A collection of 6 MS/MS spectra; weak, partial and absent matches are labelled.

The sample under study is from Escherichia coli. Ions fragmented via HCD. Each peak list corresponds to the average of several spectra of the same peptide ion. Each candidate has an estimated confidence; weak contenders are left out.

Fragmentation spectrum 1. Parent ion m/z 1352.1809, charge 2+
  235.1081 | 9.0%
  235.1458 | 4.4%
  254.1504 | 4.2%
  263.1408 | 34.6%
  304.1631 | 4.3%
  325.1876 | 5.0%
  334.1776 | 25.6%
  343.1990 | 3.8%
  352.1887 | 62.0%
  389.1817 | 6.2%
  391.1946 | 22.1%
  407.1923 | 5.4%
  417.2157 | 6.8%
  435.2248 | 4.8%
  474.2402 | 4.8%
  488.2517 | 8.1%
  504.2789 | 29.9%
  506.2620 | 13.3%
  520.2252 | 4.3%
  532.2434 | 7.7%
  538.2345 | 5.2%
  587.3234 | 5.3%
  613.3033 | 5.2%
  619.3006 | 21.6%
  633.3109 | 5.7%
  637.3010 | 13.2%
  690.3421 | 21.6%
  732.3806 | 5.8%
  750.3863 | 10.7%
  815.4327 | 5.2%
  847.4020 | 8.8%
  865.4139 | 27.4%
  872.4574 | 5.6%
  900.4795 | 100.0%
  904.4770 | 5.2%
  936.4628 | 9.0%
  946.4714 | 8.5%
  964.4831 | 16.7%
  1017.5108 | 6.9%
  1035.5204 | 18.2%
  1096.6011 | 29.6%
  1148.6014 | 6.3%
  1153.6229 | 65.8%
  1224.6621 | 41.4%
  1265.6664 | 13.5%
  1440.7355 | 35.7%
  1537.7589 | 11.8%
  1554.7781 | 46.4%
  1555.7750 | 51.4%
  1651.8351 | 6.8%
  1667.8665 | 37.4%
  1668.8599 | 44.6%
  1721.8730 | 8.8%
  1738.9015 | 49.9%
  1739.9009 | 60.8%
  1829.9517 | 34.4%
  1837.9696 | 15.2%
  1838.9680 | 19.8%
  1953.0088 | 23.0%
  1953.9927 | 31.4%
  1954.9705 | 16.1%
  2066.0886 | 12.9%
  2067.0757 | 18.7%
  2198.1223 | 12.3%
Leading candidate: YAVTAMLDVALN[+0.9840]SEAGPVPLADISER
Posterior probability: 0.99
Labelled peaks:
  235.1081 | 9.0% <b2>
  235.1458 | 4.4% <unassigned>
  254.1504 | 4.2% <GPV internal>
  263.1408 | 34.6% <unassigned>
  304.1631 | 4.3% <y2>
  325.1876 | 5.0% <AGPV internal>
  334.1776 | 25.6% <b3>
  343.1990 | 3.8% <AVTA internal>
  352.1887 | 62.0% <unassigned>
  389.1817 | 6.2% <unassigned>
  391.1946 | 22.1% <y3>
  407.1923 | 5.4% <unassigned>
  417.2157 | 6.8% <b4-H2O>
  435.2248 | 4.8% <b4>
  474.2402 | 4.8% <unassigned>
  488.2517 | 8.1% <b5-H2O>
  504.2789 | 29.9% <y4>
  506.2620 | 13.3% <b5>
  520.2252 | 4.3% <unassigned>
  532.2434 | 7.7% <unassigned>
  538.2345 | 5.2% <unassigned>
  587.3234 | 5.3% <unassigned>
  613.3033 | 5.2% <unassigned>
  619.3006 | 21.6% <y5>
  633.3109 | 5.7% <unassigned>
  637.3010 | 13.2% <b6>
  690.3421 | 21.6% <y6>
  732.3806 | 5.8% <b7-H2O>
  750.3863 | 10.7% <b7>
  815.4327 | 5.2% <unassigned>
  847.4020 | 8.8% <b8-H2O>
  865.4139 | 27.4% <b8>
  872.4574 | 5.6% <unassigned>
  900.4795 | 100.0% <y8>
  904.4770 | 5.2% <unassigned>
  936.4628 | 9.0% <unassigned>
  946.4714 | 8.5% <b9-H2O>
  964.4831 | 16.7% <b9>
  1017.5108 | 6.9% <b10-H2O>
  1035.5204 | 18.2% <b10>
  1096.6011 | 29.6% <y10>
  1148.6014 | 6.3% <b11>
  1153.6229 | 65.8% <y11>
  1224.6621 | 41.4% <y12>
  1265.6664 | 13.5% <unassigned>
  1440.7355 | 35.7% <y14>
  1537.7589 | 11.8% <y15-H2O>
  1554.7781 | 46.4% <unassigned>
  1555.7750 | 51.4% <y15>
  1651.8351 | 6.8% <y16-NH3>
  1667.8665 | 37.4% <unassigned>
  1668.8599 | 44.6% <y16>
  1721.8730 | 8.8% <y17-H2O>
  1738.9015 | 49.9% <unassigned>
  1739.9009 | 60.8% <unassigned>
  1829.9517 | 34.4% <unassigned>
  1837.9696 | 15.2% <unassigned>
  1838.9680 | 19.8% <y18>
  1953.0088 | 23.0% <unassigned>
  1953.9927 | 31.4% <y19>
  1954.9705 | 16.1% <y19 isotope>
  2066.0886 | 12.9% <unassigned>
  2067.0757 | 18.7% <y20>
  2198.1223 | 12.3% <y21>

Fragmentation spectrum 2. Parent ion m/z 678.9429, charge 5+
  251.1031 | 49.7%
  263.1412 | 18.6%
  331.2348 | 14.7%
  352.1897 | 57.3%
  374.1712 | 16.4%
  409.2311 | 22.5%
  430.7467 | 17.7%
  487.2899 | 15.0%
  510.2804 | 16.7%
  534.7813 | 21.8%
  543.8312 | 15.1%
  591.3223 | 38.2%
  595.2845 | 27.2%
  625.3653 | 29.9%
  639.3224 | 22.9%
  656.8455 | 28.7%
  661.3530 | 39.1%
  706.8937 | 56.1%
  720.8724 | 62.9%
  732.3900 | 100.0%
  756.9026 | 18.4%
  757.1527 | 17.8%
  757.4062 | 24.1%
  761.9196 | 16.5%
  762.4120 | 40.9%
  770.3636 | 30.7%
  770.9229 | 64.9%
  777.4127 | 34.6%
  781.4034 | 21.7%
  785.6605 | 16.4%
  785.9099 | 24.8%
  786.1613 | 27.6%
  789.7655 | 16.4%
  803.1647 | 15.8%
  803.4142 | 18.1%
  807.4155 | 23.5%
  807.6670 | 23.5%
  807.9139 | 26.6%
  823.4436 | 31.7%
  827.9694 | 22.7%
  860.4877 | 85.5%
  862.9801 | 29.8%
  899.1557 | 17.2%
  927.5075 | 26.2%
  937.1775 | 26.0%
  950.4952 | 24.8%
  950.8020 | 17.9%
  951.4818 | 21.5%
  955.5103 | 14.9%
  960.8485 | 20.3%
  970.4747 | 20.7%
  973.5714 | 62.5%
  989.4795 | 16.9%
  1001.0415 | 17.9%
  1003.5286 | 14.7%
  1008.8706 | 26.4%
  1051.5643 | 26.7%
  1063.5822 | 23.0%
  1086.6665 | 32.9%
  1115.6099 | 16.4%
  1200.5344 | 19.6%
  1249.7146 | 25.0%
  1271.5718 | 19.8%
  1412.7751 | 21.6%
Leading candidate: YSDGSAN[+0.9840]NLTHKTFEAIQYYLLKASNELAK
Posterior probability: 0.55
Also possible: YSDGSANN[+0.9840]LTHKTFEAIQYYLLKASNELAK (0.40)
The fragments leave the site open.
Labelled peaks (first sequence):
  251.1031 | 49.7% <b2>
  263.1412 | 18.6% <unassigned>
  331.2348 | 14.7% <y3>
  352.1897 | 57.3% <unassigned>
  374.1712 | 16.4% <unassigned>
  409.2311 | 22.5% <unassigned>
  430.7467 | 17.7% <y8++>
  487.2899 | 15.0% <y9++>
  510.2804 | 16.7% <unassigned>
  534.7813 | 21.8% <unassigned>
  543.8312 | 15.1% <y10++>
  591.3223 | 38.2% <unassigned>
  595.2845 | 27.2% <unassigned>
  625.3653 | 29.9% <y11++>
  639.3224 | 22.9% <unassigned>
  656.8455 | 28.7% <unassigned>
  661.3530 | 39.1% <y6>
  706.8937 | 56.1% <y12++>
  720.8724 | 62.9% <unassigned>
  732.3900 | 100.0% <y7>
  756.9026 | 18.4% <unassigned>
  757.1527 | 17.8% <unassigned>
  757.4062 | 24.1% <unassigned>
  761.9196 | 16.5% <y13-H2O++>
  762.4120 | 40.9% <y13-NH3++>
  770.3636 | 30.7% <unassigned>
  770.9229 | 64.9% <y13++>
  777.4127 | 34.6% <unassigned>
  781.4034 | 21.7% <unassigned>
  785.6605 | 16.4% <unassigned>
  785.9099 | 24.8% <unassigned>
  786.1613 | 27.6% <unassigned>
  789.7655 | 16.4% <y20+++>
  803.1647 | 15.8% <unassigned>
  803.4142 | 18.1% <unassigned>
  807.4155 | 23.5% <unassigned>
  807.6670 | 23.5% <unassigned>
  807.9139 | 26.6% <unassigned>
  823.4436 | 31.7% <y21+++>
  827.9694 | 22.7% <unassigned>
  860.4877 | 85.5% <y8>
  862.9801 | 29.8% <y15++>
  899.1557 | 17.2% <y23+++>
  927.5075 | 26.2% <y16++>
  937.1775 | 26.0% <unassigned>
  950.4952 | 24.8% <unassigned>
  950.8020 | 17.9% <unassigned>
  951.4818 | 21.5% <unassigned>
  955.5103 | 14.9% <unassigned>
  960.8485 | 20.3% <unassigned>
  970.4747 | 20.7% <unassigned>
  973.5714 | 62.5% <y9>
  989.4795 | 16.9% <unassigned>
  1001.0415 | 17.9% <y17++>
  1003.5286 | 14.7% <unassigned>
  1008.8706 | 26.4% <unassigned>
  1051.5643 | 26.7% <y18++>
  1063.5822 | 23.0% <unassigned>
  1086.6665 | 32.9% <unassigned>
  1115.6099 | 16.4% <y19++>
  1200.5344 | 19.6% <unassigned>
  1249.7146 | 25.0% <y11>
  1271.5718 | 19.8% <b12-H2O>
  1412.7751 | 21.6% <y12>

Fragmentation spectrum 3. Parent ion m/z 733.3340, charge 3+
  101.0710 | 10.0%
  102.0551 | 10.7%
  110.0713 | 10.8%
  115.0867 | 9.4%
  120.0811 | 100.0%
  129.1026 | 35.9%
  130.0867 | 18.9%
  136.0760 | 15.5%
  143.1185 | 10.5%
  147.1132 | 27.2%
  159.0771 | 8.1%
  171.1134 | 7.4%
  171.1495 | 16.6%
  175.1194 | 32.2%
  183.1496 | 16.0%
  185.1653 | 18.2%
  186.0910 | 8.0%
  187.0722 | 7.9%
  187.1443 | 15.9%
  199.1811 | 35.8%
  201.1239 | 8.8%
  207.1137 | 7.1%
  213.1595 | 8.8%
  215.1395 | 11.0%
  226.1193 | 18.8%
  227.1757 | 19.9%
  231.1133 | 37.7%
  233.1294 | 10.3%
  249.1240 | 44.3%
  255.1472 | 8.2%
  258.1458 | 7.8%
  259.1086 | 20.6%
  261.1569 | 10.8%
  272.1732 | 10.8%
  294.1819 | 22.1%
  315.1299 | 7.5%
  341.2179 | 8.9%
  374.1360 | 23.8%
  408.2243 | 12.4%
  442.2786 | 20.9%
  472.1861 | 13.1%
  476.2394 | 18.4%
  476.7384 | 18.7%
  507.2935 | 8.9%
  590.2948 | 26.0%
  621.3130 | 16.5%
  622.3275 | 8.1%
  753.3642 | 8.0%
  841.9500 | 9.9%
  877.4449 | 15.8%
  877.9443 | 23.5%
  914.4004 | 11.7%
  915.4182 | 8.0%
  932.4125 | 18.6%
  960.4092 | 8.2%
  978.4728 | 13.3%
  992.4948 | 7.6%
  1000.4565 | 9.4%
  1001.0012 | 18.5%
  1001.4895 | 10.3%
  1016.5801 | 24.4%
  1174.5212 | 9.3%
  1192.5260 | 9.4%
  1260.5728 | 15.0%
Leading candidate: EFDAAGISFPYPQMDVNFK and a sodium ion in place of a proton (+21.982 Da), position not fixed by the fragments
Posterior probability: 0.90
Labelled peaks:
  101.0710 | 10.0% <Q immonium>
  102.0551 | 10.7% <a1>
  110.0713 | 10.8% <unassigned>
  115.0867 | 9.4% <unassigned>
  120.0811 | 100.0% <F immonium>
  129.1026 | 35.9% <y1-H2O>
  130.0867 | 18.9% <y1-NH3>
  136.0760 | 15.5% <Y immonium>
  143.1185 | 10.5% <unassigned>
  147.1132 | 27.2% <y1>
  159.0771 | 8.1% <unassigned>
  171.1134 | 7.4% <unassigned>
  171.1495 | 16.6% <unassigned>
  175.1194 | 32.2% <unassigned>
  183.1496 | 16.0% <unassigned>
  185.1653 | 18.2% <unassigned>
  186.0910 | 8.0% <unassigned>
  187.0722 | 7.9% <unassigned>
  187.1443 | 15.9% <unassigned>
  199.1811 | 35.8% <unassigned>
  201.1239 | 8.8% <unassigned>
  207.1137 | 7.1% <unassigned>
  213.1595 | 8.8% <unassigned>
  215.1395 | 11.0% <unassigned>
  226.1193 | 18.8% <unassigned>
  227.1757 | 19.9% <unassigned>
  231.1133 | 37.7% <unassigned>
  233.1294 | 10.3% <unassigned>
  249.1240 | 44.3% <a2>
  255.1472 | 8.2% <unassigned>
  258.1458 | 7.8% <GIS internal>
  259.1086 | 20.6% <b2-H2O>
  261.1569 | 10.8% <unassigned>
  272.1732 | 10.8% <unassigned>
  294.1819 | 22.1% <y2>
  315.1299 | 7.5% <unassigned>
  341.2179 | 8.9% <unassigned>
  374.1360 | 23.8% <unassigned>
  408.2243 | 12.4% <y3>
  442.2786 | 20.9% <unassigned>
  472.1861 | 13.1% <PQMD internal>
  476.2394 | 18.4% <unassigned>
  476.7384 | 18.7% <unassigned>
  507.2935 | 8.9% <y4>
  590.2948 | 26.0% <unassigned>
  621.3130 | 16.5% <unassigned>
  622.3275 | 8.1% <unassigned>
  753.3642 | 8.0% <y6>
  841.9500 | 9.9% <unassigned>
  877.4449 | 15.8% <unassigned>
  877.9443 | 23.5% <unassigned>
  914.4004 | 11.7% <unassigned>
  915.4182 | 8.0% <unassigned>
  932.4125 | 18.6% <a9>
  960.4092 | 8.2% <b9>
  978.4728 | 13.3% <y8>
  992.4948 | 7.6% <unassigned>
  1000.4565 | 9.4% <unassigned>
  1001.0012 | 18.5% <unassigned>
  1001.4895 | 10.3% <unassigned>
  1016.5801 | 24.4% <unassigned>
  1174.5212 | 9.3% <unassigned>
  1192.5260 | 9.4% <unassigned>
  1260.5728 | 15.0% <unassigned>

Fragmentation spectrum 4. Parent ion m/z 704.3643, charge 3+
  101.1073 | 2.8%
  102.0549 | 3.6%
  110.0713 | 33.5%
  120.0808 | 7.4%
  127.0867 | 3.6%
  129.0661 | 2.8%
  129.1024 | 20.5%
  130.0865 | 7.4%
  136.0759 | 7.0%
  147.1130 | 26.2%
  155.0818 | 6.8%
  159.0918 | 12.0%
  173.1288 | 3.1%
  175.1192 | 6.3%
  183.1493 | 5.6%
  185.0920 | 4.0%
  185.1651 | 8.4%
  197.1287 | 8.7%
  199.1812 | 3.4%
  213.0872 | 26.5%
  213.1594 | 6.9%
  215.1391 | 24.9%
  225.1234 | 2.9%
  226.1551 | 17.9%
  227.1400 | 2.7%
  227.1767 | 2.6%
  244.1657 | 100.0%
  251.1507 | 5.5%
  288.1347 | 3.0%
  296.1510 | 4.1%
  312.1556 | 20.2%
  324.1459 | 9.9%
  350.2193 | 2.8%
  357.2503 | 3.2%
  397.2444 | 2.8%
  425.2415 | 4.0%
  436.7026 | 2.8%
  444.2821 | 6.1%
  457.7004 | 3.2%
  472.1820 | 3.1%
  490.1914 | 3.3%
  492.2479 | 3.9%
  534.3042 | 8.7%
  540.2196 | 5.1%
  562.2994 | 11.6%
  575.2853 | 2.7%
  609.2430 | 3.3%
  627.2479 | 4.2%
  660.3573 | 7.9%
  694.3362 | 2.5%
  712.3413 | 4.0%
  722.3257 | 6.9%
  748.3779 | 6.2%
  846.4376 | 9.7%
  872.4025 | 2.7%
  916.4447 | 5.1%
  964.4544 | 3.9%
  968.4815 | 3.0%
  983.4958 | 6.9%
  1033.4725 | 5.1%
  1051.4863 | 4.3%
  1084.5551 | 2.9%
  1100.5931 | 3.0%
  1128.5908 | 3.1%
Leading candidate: EIGPLATPDVLHWTDSLPK, carrying a sodium ion in place of a proton (+21.982 Da) at an undetermined site
Posterior probability: 0.90
Labelled peaks:
  101.1073 | 2.8% <K immonium>
  102.0549 | 3.6% <unassigned>
  110.0713 | 33.5% <H immonium>
  120.0808 | 7.4% <unassigned>
  127.0867 | 3.6% <GP-CO internal>
  129.0661 | 2.8% <unassigned>
  129.1024 | 20.5% <y1-H2O>
  130.0865 | 7.4% <y1-NH3>
  136.0759 | 7.0% <unassigned>
  147.1130 | 26.2% <y1>
  155.0818 | 6.8% <GP internal>
  159.0918 | 12.0% <W immonium>
  173.1288 | 3.1% <unassigned>
  175.1192 | 6.3% <unassigned>
  183.1493 | 5.6% <unassigned>
  185.0920 | 4.0% <PD-CO internal>
  185.1651 | 8.4% <VL-CO internal>
  197.1287 | 8.7% <unassigned>
  199.1812 | 3.4% <unassigned>
  213.0872 | 26.5% <PD internal>
  213.1594 | 6.9% <VL internal>
  215.1391 | 24.9% <unassigned>
  225.1234 | 2.9% <unassigned>
  226.1551 | 17.9% <y2-H2O>
  227.1400 | 2.7% <y2-NH3>
  227.1767 | 2.6% <unassigned>
  244.1657 | 100.0% <y2>
  251.1507 | 5.5% <LH internal>
  288.1347 | 3.0% <WT internal>
  296.1510 | 4.1% <HW-CO internal>
  312.1556 | 20.2% <PDV internal>
  324.1459 | 9.9% <HW internal>
  350.2193 | 2.8% <VLH internal>
  357.2503 | 3.2% <y3>
  397.2444 | 2.8% <unassigned>
  425.2415 | 4.0% <PDVL internal>
  436.7026 | 2.8% <unassigned>
  444.2821 | 6.1% <y4>
  457.7004 | 3.2% <unassigned>
  472.1820 | 3.1% <unassigned>
  490.1914 | 3.3% <WTDS internal>
  492.2479 | 3.9% <y8++>
  534.3042 | 8.7% <unassigned>
  540.2196 | 5.1% <HWTD internal>
  562.2994 | 11.6% <PDVLH internal>
  575.2853 | 2.7% <unassigned>
  609.2430 | 3.3% <unassigned>
  627.2479 | 4.2% <unassigned>
  660.3573 | 7.9% <y6>
  694.3362 | 2.5% <unassigned>
  712.3413 | 4.0% <unassigned>
  722.3257 | 6.9% <unassigned>
  748.3779 | 6.2% <PDVLHW internal>
  846.4376 | 9.7% <y7>
  872.4025 | 2.7% <unassigned>
  916.4447 | 5.1% <b9>
  964.4544 | 3.9% <unassigned>
  968.4815 | 3.0% <unassigned>
  983.4958 | 6.9% <y8>
  1033.4725 | 5.1% <unassigned>
  1051.4863 | 4.3% <unassigned>
  1084.5551 | 2.9% <unassigned>
  1100.5931 | 3.0% <a11>
  1128.5908 | 3.1% <b11>

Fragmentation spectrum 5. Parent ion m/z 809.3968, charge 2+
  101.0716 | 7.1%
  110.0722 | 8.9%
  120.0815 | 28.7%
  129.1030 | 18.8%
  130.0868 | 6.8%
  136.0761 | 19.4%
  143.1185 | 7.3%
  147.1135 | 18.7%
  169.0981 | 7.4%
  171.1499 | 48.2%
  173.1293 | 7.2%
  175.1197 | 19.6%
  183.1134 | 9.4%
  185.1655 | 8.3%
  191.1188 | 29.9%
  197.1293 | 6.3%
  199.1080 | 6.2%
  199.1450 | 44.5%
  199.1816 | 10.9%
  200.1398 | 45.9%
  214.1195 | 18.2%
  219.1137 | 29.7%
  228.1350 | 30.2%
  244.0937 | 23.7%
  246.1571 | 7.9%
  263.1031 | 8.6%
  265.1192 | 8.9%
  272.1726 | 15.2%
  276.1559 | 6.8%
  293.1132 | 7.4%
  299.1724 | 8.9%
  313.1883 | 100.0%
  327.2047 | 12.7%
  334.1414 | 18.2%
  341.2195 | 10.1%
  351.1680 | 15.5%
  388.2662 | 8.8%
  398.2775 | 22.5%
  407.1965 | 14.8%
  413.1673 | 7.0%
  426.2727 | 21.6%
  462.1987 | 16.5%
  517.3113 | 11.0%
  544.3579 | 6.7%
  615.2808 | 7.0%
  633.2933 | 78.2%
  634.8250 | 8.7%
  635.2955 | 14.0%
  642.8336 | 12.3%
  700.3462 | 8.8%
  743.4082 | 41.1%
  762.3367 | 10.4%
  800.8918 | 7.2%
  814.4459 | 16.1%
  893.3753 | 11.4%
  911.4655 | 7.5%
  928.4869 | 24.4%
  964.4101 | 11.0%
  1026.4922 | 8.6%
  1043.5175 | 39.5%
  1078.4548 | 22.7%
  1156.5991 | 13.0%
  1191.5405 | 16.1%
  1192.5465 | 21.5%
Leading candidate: VVNIIN[+0.9840]AMEPEMEK
Posterior probability: 0.95
Labelled peaks:
  101.0716 | 7.1% <unassigned>
  110.0722 | 8.9% <unassigned>
  120.0815 | 28.7% <unassigned>
  129.1030 | 18.8% <y1-H2O>
  130.0868 | 6.8% <y1-NH3>
  136.0761 | 19.4% <unassigned>
  143.1185 | 7.3% <unassigned>
  147.1135 | 18.7% <y1>
  169.0981 | 7.4% <unassigned>
  171.1499 | 48.2% <a2>
  173.1293 | 7.2% <unassigned>
  175.1197 | 19.6% <unassigned>
  183.1134 | 9.4% <unassigned>
  185.1655 | 8.3% <unassigned>
  191.1188 | 29.9% <unassigned>
  197.1293 | 6.3% <unassigned>
  199.1080 | 6.2% <unassigned>
  199.1450 | 44.5% <b2>
  199.1816 | 10.9% <unassigned>
  200.1398 | 45.9% <unassigned>
  214.1195 | 18.2% <unassigned>
  219.1137 | 29.7% <unassigned>
  228.1350 | 30.2% <unassigned>
  244.0937 | 23.7% <unassigned>
  246.1571 | 7.9% <unassigned>
  263.1031 | 8.6% <unassigned>
  265.1192 | 8.9% <unassigned>
  272.1726 | 15.2% <unassigned>
  276.1559 | 6.8% <y2>
  293.1132 | 7.4% <unassigned>
  299.1724 | 8.9% <unassigned>
  313.1883 | 100.0% <b3>
  327.2047 | 12.7% <VNI internal>
  334.1414 | 18.2% <unassigned>
  341.2195 | 10.1% <NII internal>
  351.1680 | 15.5% <unassigned>
  388.2662 | 8.8% <unassigned>
  398.2775 | 22.5% <a4>
  407.1965 | 14.8% <y3>
  413.1673 | 7.0% <unassigned>
  426.2727 | 21.6% <b4>
  462.1987 | 16.5% <unassigned>
  517.3113 | 11.0% <unassigned>
  544.3579 | 6.7% <unassigned>
  615.2808 | 7.0% <y5-H2O>
  633.2933 | 78.2% <y5>
  634.8250 | 8.7% <unassigned>
  635.2955 | 14.0% <unassigned>
  642.8336 | 12.3% <unassigned>
  700.3462 | 8.8% <unassigned>
  743.4082 | 41.1% <unassigned>
  762.3367 | 10.4% <y6>
  800.8918 | 7.2% <prec-NH3++>
  814.4459 | 16.1% <unassigned>
  893.3753 | 11.4% <y7>
  911.4655 | 7.5% <unassigned>
  928.4869 | 24.4% <unassigned>
  964.4101 | 11.0% <y8>
  1026.4922 | 8.6% <unassigned>
  1043.5175 | 39.5% <unassigned>
  1078.4548 | 22.7% <unassigned>
  1156.5991 | 13.0% <unassigned>
  1191.5405 | 16.1% <unassigned>
  1192.5465 | 21.5% <unassigned>

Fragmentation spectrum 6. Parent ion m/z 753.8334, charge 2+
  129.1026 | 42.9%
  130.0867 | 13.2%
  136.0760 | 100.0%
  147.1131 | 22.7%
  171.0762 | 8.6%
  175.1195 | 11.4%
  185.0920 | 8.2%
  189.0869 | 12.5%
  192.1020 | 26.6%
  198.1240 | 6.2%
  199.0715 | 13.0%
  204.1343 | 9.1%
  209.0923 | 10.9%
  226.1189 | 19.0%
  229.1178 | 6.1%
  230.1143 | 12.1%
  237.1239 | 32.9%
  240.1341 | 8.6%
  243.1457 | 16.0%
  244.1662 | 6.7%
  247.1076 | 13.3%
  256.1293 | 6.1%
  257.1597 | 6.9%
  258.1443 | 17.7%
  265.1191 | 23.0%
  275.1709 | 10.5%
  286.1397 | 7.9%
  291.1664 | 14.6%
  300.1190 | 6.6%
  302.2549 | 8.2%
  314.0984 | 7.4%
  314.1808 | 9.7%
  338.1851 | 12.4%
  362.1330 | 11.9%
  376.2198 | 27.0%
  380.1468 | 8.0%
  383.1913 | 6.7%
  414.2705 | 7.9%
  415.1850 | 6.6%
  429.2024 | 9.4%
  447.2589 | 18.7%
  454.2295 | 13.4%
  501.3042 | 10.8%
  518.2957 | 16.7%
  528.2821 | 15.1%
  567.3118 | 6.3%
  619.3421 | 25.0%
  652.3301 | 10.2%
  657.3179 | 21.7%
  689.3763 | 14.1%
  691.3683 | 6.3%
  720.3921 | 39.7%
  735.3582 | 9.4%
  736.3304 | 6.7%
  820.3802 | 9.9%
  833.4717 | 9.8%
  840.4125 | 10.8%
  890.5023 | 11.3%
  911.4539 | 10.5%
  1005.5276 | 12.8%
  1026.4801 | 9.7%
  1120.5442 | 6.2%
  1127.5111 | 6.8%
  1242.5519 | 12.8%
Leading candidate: YTDTDASADLYSGK
Posterior probability: 0.99
Labelled peaks:
  129.1026 | 42.9% <y1-H2O>
  130.0867 | 13.2% <y1-NH3>
  136.0760 | 100.0% <Y immonium>
  147.1131 | 22.7% <y1>
  171.0762 | 8.6% <unassigned>
  175.1195 | 11.4% <unassigned>
  185.0920 | 8.2% <unassigned>
  189.0869 | 12.5% <unassigned>
  192.1020 | 26.6% <unassigned>
  198.1240 | 6.2% <unassigned>
  199.0715 | 13.0% <unassigned>
  204.1343 | 9.1% <y2>
  209.0923 | 10.9% <unassigned>
  226.1189 | 19.0% <unassigned>
  229.1178 | 6.1% <unassigned>
  230.1143 | 12.1% <ASA internal>
  237.1239 | 32.9% <a2>
  240.1341 | 8.6% <unassigned>
  243.1457 | 16.0% <unassigned>
  244.1662 | 6.7% <unassigned>
  247.1076 | 13.3% <b2-H2O>
  256.1293 | 6.1% <unassigned>
  257.1597 | 6.9% <unassigned>
  258.1443 | 17.7% <unassigned>
  265.1191 | 23.0% <b2>
  275.1709 | 10.5% <unassigned>
  286.1397 | 7.9% <unassigned>
  291.1664 | 14.6% <y3>
  300.1190 | 6.6% <unassigned>
  302.2549 | 8.2% <unassigned>
  314.0984 | 7.4% <unassigned>
  314.1808 | 9.7% <unassigned>
  338.1851 | 12.4% <unassigned>
  362.1330 | 11.9% <b3-H2O>
  376.2198 | 27.0% <unassigned>
  380.1468 | 8.0% <b3>
  383.1913 | 6.7% <unassigned>
  414.2705 | 7.9% <unassigned>
  415.1850 | 6.6% <unassigned>
  429.2024 | 9.4% <unassigned>
  447.2589 | 18.7% <unassigned>
  454.2295 | 13.4% <y4>
  501.3042 | 10.8% <unassigned>
  518.2957 | 16.7% <unassigned>
  528.2821 | 15.1% <unassigned>
  567.3118 | 6.3% <y5>
  619.3421 | 25.0% <unassigned>
  652.3301 | 10.2% <unassigned>
  657.3179 | 21.7% <unassigned>
  689.3763 | 14.1% <unassigned>
  691.3683 | 6.3% <unassigned>
  720.3921 | 39.7% <unassigned>
  735.3582 | 9.4% <y7-H2O>
  736.3304 | 6.7% <unassigned>
  820.3802 | 9.9% <unassigned>
  833.4717 | 9.8% <unassigned>
  840.4125 | 10.8% <y8>
  890.5023 | 11.3% <unassigned>
  911.4539 | 10.5% <y9>
  1005.5276 | 12.8% <unassigned>
  1026.4801 | 9.7% <y10>
  1120.5442 | 6.2% <unassigned>
  1127.5111 | 6.8% <y11>
  1242.5519 | 12.8% <y12>